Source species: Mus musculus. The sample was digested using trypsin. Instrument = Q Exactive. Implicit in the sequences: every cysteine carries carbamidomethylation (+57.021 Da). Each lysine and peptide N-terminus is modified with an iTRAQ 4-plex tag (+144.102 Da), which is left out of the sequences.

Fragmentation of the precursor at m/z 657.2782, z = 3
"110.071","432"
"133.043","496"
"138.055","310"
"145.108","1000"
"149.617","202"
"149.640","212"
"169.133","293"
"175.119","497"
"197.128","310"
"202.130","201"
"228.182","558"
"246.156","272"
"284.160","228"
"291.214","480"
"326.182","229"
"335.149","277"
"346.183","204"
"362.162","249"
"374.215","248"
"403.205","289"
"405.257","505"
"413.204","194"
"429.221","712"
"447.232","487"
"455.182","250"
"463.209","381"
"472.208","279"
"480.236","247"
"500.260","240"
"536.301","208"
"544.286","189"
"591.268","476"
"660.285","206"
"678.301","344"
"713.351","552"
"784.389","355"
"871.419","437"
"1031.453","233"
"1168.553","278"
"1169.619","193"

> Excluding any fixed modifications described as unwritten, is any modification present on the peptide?
No.

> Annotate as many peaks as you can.
110.071: imm. H, 133.043: imm. C(cam), 145.108: cleaved tag, 175.119: y1, 202.130: b1, 335.149: y2, 362.162: b2, 455.182: y3-NH3, 463.209: b3, 472.208: y3, 591.268: b4, 660.285: b5-H2O, 678.301: b5, 713.351: y6, 784.389: y7, 871.419: y8, 1031.453: y9

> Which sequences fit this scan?
GCTQSCTCSAGAIHCR - confident, 99%

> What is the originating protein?
Zonadhesin (Q99ND0), residues 3256 to 3271; number of other genes with the same peptide: 1.

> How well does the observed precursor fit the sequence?
The deviation from the calculated m/z of 657.2788 is -0.9 ppm.

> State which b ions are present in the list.
b1, b2, b3, b4 and b5.

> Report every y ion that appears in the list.
y1, y2, y3, y6, y7, y8 and y9.